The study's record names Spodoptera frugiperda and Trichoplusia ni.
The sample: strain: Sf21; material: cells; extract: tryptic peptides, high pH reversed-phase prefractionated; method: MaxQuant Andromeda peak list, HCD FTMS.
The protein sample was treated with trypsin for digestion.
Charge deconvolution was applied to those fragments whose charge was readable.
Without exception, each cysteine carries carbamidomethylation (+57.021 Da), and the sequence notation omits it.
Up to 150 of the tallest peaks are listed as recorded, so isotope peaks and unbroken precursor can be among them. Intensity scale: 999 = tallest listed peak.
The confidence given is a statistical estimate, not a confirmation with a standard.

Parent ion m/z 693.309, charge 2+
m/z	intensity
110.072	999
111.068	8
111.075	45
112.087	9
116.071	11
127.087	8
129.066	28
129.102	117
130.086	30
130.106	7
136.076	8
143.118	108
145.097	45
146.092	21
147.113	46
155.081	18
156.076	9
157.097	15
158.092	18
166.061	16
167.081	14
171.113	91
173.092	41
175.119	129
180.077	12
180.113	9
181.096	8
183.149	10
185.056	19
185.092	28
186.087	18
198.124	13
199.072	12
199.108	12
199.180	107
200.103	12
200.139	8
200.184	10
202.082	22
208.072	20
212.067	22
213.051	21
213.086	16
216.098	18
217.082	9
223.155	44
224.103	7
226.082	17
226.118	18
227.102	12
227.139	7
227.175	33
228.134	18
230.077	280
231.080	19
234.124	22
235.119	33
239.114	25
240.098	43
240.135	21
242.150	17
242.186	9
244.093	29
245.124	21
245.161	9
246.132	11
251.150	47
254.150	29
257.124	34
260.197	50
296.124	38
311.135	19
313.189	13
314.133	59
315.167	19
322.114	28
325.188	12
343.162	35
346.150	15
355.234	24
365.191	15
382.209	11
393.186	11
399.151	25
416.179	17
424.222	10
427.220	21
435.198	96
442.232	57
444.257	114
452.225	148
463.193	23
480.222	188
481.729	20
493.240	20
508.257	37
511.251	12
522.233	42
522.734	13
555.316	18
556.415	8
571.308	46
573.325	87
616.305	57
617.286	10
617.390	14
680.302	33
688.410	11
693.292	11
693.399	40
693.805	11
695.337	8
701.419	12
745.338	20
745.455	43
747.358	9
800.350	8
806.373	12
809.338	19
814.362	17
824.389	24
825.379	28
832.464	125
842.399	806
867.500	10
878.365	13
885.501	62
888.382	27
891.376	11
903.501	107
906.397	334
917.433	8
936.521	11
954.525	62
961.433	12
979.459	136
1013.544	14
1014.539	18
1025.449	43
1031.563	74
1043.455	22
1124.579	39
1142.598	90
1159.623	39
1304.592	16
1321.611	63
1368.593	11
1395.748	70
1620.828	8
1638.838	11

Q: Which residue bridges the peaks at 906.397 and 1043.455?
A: For a gap of 137.058, the match is histidine (H), with residue mass 137.059.

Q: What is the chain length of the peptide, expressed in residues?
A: Its length is 12 residues.

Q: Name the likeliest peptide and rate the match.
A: DNLHPEGDM[Oxidation]VSR
Confidence in the match: 0.99

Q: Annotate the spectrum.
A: imm(H) = 110.072 | imm(H) 13C = 111.075 | imm(R-NH3) = 112.087 | y1-NH3 = 158.092 | y1 = 175.119 | a2 = 202.082 | b2-H2O = 212.067 | b2-NH3 = 213.051 | b2 = 230.077 | b2 13C = 231.080 | y2-NH3 = 245.124 | a3 = 315.167 | b3 = 343.162 | internal-NLH = 365.191 | internal-PEGD = 399.151 | y4-CH4SO = 444.257 | a4 = 452.225 | b4-NH3 = 463.193 | b4 = 480.222 | y4 = 508.257 | y9 2+ = 522.233 | y9 2+ 13C = 522.734 | y6-CH4SO = 616.305 | y6 = 680.302 | y7 = 809.338 | y8-CH4SO = 842.399 | b8 = 878.365 | y8-H2O = 888.382 | y8 = 906.397 | y9-CH4SO = 979.459 | y9-H2O = 1025.449 | y9 = 1043.455

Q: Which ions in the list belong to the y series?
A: y1, y4, y6, y7, y8 and y9.

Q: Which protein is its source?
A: Titin isoform X2 (LOC118265809, A0A9R0EWM4, Spodoptera frugiperda), residues 3508 to 3519; number of other genes with the same peptide: 2.

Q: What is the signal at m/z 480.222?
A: m/z 480.222, ion b4, the first 4 residues (DNLH), charge 1+.

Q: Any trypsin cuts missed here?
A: None.